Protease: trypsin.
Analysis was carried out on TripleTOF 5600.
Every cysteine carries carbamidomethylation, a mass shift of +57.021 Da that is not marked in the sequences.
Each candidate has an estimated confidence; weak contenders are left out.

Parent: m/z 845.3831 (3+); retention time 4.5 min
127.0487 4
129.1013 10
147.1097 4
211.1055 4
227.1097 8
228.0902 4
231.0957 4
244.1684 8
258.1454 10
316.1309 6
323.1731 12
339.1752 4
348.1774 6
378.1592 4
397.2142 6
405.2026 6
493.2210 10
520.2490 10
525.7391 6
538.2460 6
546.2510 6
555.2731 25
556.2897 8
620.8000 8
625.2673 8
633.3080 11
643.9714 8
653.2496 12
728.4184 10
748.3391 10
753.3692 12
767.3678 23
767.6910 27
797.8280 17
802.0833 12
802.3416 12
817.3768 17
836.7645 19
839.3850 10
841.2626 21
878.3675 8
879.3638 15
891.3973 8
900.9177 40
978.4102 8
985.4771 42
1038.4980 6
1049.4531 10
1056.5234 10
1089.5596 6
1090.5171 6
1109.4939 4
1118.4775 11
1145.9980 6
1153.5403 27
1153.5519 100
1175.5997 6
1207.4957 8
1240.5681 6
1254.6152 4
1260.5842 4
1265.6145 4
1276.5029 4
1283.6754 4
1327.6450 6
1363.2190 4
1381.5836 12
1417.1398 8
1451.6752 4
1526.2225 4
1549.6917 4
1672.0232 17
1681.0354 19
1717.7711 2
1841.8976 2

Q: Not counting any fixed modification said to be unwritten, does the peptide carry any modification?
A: Yes, phosphorylation on S4 and oxidation on M19.

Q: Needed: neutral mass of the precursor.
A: It comes to 2533.127 Da, via (m/z − 1.00728) × 3.

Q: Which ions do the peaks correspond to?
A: {"y1-H2O": 129.1013, "y2": 244.1684, "b2": 258.1454, "APM[Oxidation] internal": 316.1309, "y10-NH3^2": 520.2490, "b5-H3PO4": 555.2731, "y12^2": 620.8000, "b5": 653.2496, "y7": 817.3768, "parent-H2O^3": 839.3850, "b7": 879.3638, "b8": 978.4102, "y9": 985.4771, "b10-H3PO4": 1038.4980, "b9": 1049.4531, "y10": 1056.5234, "y11-CH4SO": 1089.5596, "b10-H2O": 1118.4775, "b22^2": 1145.9980, "y11": 1153.5519, "y12": 1240.5681, "y13": 1327.6450, "b13": 1381.5836, "b15-H3PO4": 1451.6752, "b15": 1549.6917, "b17": 1717.7711}

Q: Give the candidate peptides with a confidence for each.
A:
* KEES[Phospho]VPEVASASSPAPAPM[Oxidation]AEEPK, 99%

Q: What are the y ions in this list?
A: y2, y7, y9, y10, y11, y12 and y13.

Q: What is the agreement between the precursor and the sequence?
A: Calculated m/z 845.3838 implies an error of -0.8 ppm.

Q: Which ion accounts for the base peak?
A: You are looking at y11 at m/z 1153.5519, which corresponds to the last 11 residues (PAPAPMAEEPK), charge 1+.

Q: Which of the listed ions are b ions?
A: b2, b5, b7, b8, b9, b13, b15, b17 and b22.